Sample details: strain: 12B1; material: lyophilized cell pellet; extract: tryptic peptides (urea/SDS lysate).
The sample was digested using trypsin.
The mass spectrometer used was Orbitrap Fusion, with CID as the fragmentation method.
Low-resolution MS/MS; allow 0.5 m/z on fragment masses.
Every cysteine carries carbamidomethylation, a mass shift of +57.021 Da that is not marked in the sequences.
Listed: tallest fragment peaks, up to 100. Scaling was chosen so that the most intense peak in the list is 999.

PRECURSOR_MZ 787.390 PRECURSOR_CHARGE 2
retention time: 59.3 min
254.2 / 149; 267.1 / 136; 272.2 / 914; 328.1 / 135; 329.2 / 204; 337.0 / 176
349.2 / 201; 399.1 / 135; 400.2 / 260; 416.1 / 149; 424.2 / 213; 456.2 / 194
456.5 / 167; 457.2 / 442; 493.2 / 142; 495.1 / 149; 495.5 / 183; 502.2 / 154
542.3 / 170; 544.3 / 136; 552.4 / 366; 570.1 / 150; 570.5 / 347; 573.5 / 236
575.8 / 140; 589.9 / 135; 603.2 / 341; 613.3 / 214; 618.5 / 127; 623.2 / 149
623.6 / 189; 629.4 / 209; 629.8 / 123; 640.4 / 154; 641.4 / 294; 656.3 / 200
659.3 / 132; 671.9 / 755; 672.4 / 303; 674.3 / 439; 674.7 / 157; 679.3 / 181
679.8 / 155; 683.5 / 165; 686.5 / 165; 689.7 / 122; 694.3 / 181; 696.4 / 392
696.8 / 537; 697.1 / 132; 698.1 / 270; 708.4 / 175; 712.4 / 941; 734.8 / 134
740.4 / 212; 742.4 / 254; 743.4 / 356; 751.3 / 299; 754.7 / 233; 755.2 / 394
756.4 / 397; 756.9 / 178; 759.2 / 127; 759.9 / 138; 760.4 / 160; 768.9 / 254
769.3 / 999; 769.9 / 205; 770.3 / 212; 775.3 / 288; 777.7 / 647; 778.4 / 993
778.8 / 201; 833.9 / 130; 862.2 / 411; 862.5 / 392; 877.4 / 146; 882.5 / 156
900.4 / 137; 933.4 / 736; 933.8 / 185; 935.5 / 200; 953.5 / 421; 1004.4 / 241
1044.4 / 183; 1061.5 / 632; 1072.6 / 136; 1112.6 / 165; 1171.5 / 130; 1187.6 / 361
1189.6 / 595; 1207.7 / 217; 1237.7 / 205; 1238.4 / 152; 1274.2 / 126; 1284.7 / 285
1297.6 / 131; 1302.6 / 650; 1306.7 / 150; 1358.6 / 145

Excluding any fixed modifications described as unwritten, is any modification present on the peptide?
No.

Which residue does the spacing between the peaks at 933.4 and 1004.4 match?
The gap amounts to 71.0; the matching residue is alanine (A) at residue mass 71.0.

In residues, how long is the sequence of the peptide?
It contains 17 residues.

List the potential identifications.
ASLLGAGAASTATDDPR
Reliability: secure, 99%
Other contenders: none close

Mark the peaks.
b3-H2O or y2-H2O (254.2), y2 or b3 (272.2), b5-H2O (424.2), y4 (502.2), a7 (542.3), y5 (603.2), b8 (641.4), y6-H2O (656.3), y6 (674.3), b9-H2O (694.3), y15^2+ (708.4), b9 (712.4), y7 (775.3), p-H2O^2+ (778.4), y8 (862.5), b11-H2O (882.5), b11 (900.4), y9 (933.4), b12-H2O (953.5), y10 (1004.4), y11 (1061.5), b13 (1072.6), b14 (1187.6), y13 (1189.6), b15-H2O or y14-H2O (1284.7), y14 (1302.6)